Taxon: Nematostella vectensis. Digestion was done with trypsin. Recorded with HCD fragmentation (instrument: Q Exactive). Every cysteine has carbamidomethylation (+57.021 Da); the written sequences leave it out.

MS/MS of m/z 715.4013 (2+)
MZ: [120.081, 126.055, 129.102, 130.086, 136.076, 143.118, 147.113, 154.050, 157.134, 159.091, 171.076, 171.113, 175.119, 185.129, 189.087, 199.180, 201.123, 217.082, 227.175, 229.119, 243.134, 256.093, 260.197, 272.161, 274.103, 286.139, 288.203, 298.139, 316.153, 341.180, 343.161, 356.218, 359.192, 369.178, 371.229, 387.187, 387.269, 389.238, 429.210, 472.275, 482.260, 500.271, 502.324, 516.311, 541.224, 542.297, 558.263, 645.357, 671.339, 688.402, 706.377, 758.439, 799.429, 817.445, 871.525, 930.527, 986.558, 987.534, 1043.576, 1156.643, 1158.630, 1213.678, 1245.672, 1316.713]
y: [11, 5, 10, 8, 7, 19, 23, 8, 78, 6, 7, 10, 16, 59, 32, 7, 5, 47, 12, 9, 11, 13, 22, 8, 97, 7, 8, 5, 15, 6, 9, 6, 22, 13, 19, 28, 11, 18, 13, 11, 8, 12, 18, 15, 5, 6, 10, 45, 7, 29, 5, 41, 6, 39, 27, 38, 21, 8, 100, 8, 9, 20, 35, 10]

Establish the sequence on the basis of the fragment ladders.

Precursor at m/z 715.4013 and 2+, hence neutral mass 1428.788 Da.

The y ions, taken from the C-terminus, build up from water plus a proton (19.018):
y1 147.113: +128.095 = K
y2 260.197: +113.084 = L/I
y3 389.238: +129.041 = E
y4 502.324: +113.086 = L/I
y5 688.402: +186.078 = W
y6 817.445: +129.043 = E
y7 930.527: +113.082 = L/I
y9 1158.630: +228.103 = a gap that may be D + L/I, or E + V, or M + P, or N + N (this step gives no order)
y10 1245.672: +87.042 = S
y11 1316.713: +71.041 = A
How far from the last y ion to MH+? 113.08 = L/I

b series, read from the N-terminus, starting from a proton (1.007):
b2 185.129: +184.122 = a gap that may be A + L/I (this step gives no order)
b3 272.161: +87.032 = S
b4 387.187: +115.026 = D
b5 500.271: +113.084 = L/I

So the match is LASDLLEWIEIK, and its mass works out to 1428.786 Da. Note that the steps do not separate L from I.

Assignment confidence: 0.99
Identified fragments: y1-H2O 129.102 | y1-NH3 130.086 | y1 147.113 | a2 157.134 | imm. W 159.091 | b2 185.129 | int ASD-H2O 256.093 | y2 260.197 | b3 272.161 | int ASD 274.103 | int LLE 356.218 | a4 359.192 | b4-H2O 369.178 | y3-H2O 371.229 | b4 387.187 | y3 389.238 | int LEW 429.210 | a5 472.275 | b5-H2O 482.260 | b5 500.271 | y4 502.324 | int LLEW 542.297 | y5 688.402 | y6-H2O 799.429 | y6 817.445 | y7 930.527 | y9 1158.630 | y10 1245.672 | y11 1316.713